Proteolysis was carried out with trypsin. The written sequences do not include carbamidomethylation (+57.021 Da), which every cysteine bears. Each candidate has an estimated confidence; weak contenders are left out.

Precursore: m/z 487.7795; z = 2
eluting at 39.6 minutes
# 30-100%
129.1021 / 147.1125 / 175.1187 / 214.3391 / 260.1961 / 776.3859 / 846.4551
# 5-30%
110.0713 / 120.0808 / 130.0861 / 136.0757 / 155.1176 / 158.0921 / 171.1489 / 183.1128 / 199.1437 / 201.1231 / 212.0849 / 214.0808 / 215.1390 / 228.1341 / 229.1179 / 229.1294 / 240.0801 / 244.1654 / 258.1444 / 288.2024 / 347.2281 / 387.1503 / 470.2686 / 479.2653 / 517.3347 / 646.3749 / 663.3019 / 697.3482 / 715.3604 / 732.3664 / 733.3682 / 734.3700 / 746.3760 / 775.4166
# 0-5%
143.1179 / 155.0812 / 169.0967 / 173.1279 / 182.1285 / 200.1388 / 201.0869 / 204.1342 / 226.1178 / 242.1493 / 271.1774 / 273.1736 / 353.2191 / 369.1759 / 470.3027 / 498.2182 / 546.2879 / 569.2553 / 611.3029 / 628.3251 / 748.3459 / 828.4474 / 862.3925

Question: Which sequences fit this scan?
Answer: KAEEGISIK
Match confidence: 99%
Competing matches: none close

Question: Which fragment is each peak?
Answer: y1-H2O (129.10) | y1-NH3 (130.09) | y1 (147.11) | b2-H2O (182.13) | b2-NH3 (183.11) | b2 (200.14) | internal GIS (258.14) | y2 (260.20) | y3 (347.23) | internal AEEG (387.15) | parent-NH3++ (479.27) | b5-NH3 (498.22) | y5 (517.33) | b6-NH3 (611.30) | b6 (628.33) | y6 (646.37) | b7-H2O (697.35) | b7 (715.36) | y7 (775.42) | b8 (828.45) | y8 (846.46)

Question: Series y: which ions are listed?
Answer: y1, y2, y3, y5, y6, y7 and y8.

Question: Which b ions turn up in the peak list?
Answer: b2, b6, b7 and b8.

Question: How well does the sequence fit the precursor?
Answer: A theoretical m/z of 487.7795 puts the error at 0.0 ppm.